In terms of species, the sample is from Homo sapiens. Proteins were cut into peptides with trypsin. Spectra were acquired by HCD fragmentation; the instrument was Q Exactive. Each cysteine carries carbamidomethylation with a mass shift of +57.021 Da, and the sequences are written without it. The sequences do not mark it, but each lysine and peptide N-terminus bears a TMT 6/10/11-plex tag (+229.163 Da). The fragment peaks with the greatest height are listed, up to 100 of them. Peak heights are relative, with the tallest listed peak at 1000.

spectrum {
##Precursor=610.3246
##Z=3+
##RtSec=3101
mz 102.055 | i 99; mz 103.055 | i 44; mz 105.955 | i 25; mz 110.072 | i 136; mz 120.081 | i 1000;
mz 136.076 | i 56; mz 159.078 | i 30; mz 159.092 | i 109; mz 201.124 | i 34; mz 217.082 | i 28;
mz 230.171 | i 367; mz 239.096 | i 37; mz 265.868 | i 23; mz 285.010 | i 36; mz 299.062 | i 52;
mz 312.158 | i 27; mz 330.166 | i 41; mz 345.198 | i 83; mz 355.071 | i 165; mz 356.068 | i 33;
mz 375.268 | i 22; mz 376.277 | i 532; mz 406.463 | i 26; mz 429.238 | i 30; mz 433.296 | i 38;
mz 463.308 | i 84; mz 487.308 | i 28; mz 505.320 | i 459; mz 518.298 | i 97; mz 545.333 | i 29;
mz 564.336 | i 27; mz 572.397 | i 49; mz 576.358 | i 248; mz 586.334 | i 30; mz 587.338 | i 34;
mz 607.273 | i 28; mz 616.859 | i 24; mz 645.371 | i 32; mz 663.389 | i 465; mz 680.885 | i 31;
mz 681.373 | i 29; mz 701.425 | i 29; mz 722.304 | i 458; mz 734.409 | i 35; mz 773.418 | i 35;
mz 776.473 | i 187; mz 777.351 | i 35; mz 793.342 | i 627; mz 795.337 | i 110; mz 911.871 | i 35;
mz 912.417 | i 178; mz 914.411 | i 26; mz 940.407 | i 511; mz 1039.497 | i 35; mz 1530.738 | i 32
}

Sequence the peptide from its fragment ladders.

Converting the precursor at m/z 610.3246 (3+) to neutral mass gives 1827.952 Da.

y fragments, read from the C-terminus, starting with one water and one proton (19.018):
y1 376.277: +357.259 = K(+229.16)
y2 505.320: +129.043 = E
y3 576.358: +71.038 = A
y4 663.389: +87.031 = S
y5 776.473: +113.084 = L/I
Delta (MH+ - last y): 1052.49 = a gap that this step does not resolve

Starting from a proton (1.007), the b series reads from the N-terminus:
b1 345.198: +344.191 = D with the terminal +229.16
b3 607.273: +262.075 = maybe D + M(+15.99), or M + M; order not shown
b4 722.304: +115.031 = D
b5 793.342: +71.038 = A
b6 940.407: +147.065 = F

Joining the ladders at b 940.407 and y 776.473: 113.09 = L/I

Sequence with mass gaps: D{262.075}DAFLLSAEK. Any L could be I.

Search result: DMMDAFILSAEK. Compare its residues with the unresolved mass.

MM accounts for the 262.075 gap (calc. 262.081).
Total: 1827.952 Da calculated, 1827.952 Da from the precursor.

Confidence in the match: confident
Peak assignments: 376.277 y1 +K | 505.320 y2 +E | 576.358 y3 +A | 663.389 y4 +S | 776.473 y5 +L | 345.198 b1 +D | 607.273 b3 +MM | 722.304 b4 +D | 793.342 b5 +A | 940.407 b6 +F | 487.308 y2-H2O | 645.371 y4-H2O | 545.333 y8-H2O++ | 912.417 a6 | 159.078 int. SA | 201.124 int. LS | 102.055 immonium E | 120.081 immonium F | 230.171 whole tag